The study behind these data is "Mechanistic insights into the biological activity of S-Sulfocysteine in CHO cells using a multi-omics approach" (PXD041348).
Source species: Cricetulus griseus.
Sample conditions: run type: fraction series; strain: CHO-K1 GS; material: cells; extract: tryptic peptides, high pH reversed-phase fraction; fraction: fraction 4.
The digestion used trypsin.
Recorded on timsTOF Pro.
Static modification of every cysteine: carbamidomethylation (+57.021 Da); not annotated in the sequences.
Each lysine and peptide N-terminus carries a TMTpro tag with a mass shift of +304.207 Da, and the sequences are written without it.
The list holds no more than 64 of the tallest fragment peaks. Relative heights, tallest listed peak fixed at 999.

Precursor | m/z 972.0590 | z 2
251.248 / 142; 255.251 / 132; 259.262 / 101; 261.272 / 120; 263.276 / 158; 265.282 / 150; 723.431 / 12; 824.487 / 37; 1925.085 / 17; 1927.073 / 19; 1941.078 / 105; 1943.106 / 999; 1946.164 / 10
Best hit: SIFATPASDLANK [0.60]
Fragment ions: 723.431 (b(4)), 824.487 (b(5)), 1943.106 (precursor)